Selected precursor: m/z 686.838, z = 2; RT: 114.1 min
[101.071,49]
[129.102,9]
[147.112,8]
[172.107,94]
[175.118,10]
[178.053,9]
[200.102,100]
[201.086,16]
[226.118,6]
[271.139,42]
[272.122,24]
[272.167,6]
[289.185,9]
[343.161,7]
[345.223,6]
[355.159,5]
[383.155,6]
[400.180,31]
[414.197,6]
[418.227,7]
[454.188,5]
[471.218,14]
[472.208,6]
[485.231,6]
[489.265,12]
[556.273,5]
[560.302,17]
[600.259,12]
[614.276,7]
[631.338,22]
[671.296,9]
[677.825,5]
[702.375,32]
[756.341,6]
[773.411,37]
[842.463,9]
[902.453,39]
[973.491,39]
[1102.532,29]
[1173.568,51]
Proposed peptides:
* [Carbamidomethyl]-AAAEAEAAAAAEAAK, probability 65%
Measured neutral mass: 1371.661 Da
Peak labels:
m/z 101.071: a1
m/z 129.102: y1-H2O
m/z 147.112: y1
m/z 172.107: a2
m/z 200.102: b2
m/z 201.086: internal AE
m/z 271.139: b3
m/z 272.122: internal AAE
m/z 289.185: y3
m/z 343.161: internal AAEA
m/z 400.180: b4
m/z 418.227: y4
m/z 471.218: b5
m/z 489.265: y5
m/z 560.302: y6
m/z 600.259: b6
m/z 631.338: y7
m/z 671.296: b7
m/z 677.825: parent-H2O^2
m/z 702.375: y8
m/z 773.411: y9
m/z 902.453: y10
m/z 973.491: y11
m/z 1102.532: y12
m/z 1173.568: y13

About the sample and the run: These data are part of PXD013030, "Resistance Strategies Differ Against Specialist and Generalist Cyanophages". Sample conditions: organism: Synechococcus; treatment: cyanophage infection. The proteins were cleaved with trypsin. Peptides were fragmented with HCD and the spectra were recorded on Q Exactive.